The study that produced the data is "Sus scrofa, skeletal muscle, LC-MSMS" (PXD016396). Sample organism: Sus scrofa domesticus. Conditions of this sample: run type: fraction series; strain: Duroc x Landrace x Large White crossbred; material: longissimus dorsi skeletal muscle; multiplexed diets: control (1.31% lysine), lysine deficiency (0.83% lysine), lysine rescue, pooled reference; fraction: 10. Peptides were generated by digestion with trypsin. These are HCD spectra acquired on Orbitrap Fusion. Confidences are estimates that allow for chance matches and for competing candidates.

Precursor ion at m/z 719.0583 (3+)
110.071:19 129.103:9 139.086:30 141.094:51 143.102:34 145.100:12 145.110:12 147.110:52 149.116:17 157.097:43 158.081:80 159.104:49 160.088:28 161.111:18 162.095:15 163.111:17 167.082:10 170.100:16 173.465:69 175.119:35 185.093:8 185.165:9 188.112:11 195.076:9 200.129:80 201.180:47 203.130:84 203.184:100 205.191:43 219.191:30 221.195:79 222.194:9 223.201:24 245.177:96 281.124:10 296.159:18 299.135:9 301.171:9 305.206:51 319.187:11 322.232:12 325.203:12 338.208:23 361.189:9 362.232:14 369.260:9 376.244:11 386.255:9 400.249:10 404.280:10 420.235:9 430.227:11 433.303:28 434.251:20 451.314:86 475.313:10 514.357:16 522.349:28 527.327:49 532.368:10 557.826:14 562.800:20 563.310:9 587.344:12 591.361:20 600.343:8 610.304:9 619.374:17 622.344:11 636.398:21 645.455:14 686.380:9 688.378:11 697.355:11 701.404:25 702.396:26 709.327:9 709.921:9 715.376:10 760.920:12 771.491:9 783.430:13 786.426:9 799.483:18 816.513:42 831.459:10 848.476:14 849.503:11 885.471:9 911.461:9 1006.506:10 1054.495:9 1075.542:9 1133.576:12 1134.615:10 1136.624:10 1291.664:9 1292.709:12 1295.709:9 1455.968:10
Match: K[iTRAQ8plex]VLGNPSNEEM[Oxidation]NAK[iTRAQ8plex]
Confidence in the match: leaning, 75%
Could also be: [iTRAQ8plex]-KVLGNPSNEEM[Oxidation]NAK[iTRAQ8plex] [doubtful, 15%]
Peak annotations for the first candidate: 400.249 -> b5-17^2+, 433.303 -> y1-18, 451.314 -> y1, 514.357 -> b2-18, 522.349 -> y2, 532.368 -> b2, 557.826 -> b8^2+, 619.374 -> y3-17, 622.344 -> b9^2+, 636.398 -> y3, 645.455 -> b3, 783.430 -> y4, 799.483 -> b5-17, 816.513 -> b5, 848.476 -> y5-64